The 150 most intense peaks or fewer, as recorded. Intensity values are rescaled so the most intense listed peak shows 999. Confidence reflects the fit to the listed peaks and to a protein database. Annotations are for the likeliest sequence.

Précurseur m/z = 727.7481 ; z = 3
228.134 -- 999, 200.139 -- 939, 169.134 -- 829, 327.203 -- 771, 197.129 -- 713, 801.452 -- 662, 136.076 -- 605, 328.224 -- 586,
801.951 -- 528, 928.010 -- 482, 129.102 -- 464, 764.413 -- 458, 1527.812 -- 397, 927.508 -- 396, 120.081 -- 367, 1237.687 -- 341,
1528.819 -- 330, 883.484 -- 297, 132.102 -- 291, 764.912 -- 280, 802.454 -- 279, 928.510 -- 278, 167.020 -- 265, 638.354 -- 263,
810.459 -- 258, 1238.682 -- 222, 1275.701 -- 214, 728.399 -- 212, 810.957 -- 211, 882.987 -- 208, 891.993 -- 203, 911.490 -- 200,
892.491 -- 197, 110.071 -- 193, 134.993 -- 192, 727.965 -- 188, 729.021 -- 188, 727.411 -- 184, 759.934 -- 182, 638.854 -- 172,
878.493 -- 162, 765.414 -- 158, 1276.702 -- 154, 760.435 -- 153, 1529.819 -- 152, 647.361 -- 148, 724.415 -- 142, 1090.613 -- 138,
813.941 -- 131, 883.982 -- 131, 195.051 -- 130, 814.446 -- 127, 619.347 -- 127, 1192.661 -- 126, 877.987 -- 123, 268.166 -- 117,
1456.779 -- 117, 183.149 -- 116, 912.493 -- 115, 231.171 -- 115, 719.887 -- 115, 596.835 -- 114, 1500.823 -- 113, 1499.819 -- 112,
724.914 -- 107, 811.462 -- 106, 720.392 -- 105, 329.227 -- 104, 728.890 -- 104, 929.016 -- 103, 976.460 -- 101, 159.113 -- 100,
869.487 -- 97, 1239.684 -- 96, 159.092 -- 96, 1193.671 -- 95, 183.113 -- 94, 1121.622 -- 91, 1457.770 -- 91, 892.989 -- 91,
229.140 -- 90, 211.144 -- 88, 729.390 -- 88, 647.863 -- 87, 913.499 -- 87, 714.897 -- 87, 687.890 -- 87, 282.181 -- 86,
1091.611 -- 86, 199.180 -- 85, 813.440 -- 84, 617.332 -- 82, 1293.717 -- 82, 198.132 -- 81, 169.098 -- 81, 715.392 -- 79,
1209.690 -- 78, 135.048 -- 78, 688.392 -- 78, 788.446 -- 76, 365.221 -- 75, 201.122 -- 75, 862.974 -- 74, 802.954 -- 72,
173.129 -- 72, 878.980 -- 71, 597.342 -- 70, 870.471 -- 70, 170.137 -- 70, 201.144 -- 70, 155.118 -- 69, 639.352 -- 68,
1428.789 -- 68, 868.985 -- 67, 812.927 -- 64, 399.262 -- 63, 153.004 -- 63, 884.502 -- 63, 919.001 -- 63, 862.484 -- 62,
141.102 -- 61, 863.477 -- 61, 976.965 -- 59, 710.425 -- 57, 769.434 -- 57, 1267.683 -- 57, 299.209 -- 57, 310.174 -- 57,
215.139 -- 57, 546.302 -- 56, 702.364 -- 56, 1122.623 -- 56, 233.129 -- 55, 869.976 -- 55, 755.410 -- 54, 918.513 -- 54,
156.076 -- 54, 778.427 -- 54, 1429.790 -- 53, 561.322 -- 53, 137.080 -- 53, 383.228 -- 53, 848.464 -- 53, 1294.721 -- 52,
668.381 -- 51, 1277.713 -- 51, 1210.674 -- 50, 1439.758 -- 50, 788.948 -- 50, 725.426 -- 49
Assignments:
  228.134 b2
  200.139 a2
  169.134 internal-VP-CO
  327.203 b3
  197.129 internal-VP
  801.452 b14-H2O^2+
  136.076 imm Y
  328.224 y3
  801.951 b14-H2O^2+ iso1
  928.010 b16^2+ iso1
  927.508 b16^2+
  120.081 imm F
  1237.687 b10
  883.484 b15-NH3^2+
  132.102 y1
  802.454 b14-H2O^2+ iso2
  928.510 b16^2+ iso2
  810.459 b14^2+
  1238.682 b10 iso1
  810.957 b14^2+ iso1
  882.987 b15-H2O^2+
  891.993 b15^2+
  892.491 b15^2+ iso1
  110.071 imm H
  759.934 b13^2+
  760.435 b13^2+ iso1
  724.415 b12^2+
  1090.613 b9
  883.982 b15-NH3^2+ iso1
  619.347 b10^2+
  268.166 internal-APV
  183.149 internal-PL-CO
  231.171 y2
  724.914 b12^2+ iso1
  811.462 b14^2+ iso2
  329.227 y3 iso1
  929.016 b16^2+ iso3
  1239.684 b10 iso2
  892.989 b15^2+ iso2
  229.140 b2 iso1
  211.144 internal-PL
  282.181 internal-PLA
  1091.611 b9 iso1
  617.332 internal-PLATYA
  198.132 internal-VP iso1
  169.098 internal-AP
  1209.690 a10
  802.954 b14-H2O^2+ iso3
  170.137 internal-VP-CO iso1
  201.144 a2 iso1
  399.262 y4
  919.001 b16-NH3^2+
  141.102 internal-AP-CO
  299.209 a3
  310.174 b3-NH3
  137.080 imm Y iso1
  383.228 internal-PLAT
  1210.674 y11-H2O
Peptide matches:
1. NLVPYPRIHFPLATYAPVI | 99%
PTMs: none
Calculated monoisotopic mass: 2180.2146 Da
Explained intensity: 57%
Cleavages seen: 11 of 18
Precursor neutral mass: 2180.222 Da

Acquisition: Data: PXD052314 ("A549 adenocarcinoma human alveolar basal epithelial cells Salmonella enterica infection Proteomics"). Organisms in this study: Escherichia coli and Homo sapiens. The study asks whether proteasome-derived peptides act as antimicrobial defense peptides and how proteasome composition changes during bacterial infection. A549 lung epithelial cells were infected with Salmonella enterica for 1 or 4 hours in triplicate and analysed by whole-cell shotgun proteomics, peptidomics of proteasome-derived peptides (MAPP) and proteasome pull-down proteomics. Sample details: strain: A549; material: cells. No protease digestion was performed before the peptides were measured. Measured on Orbitrap Exploris 480 (HCD).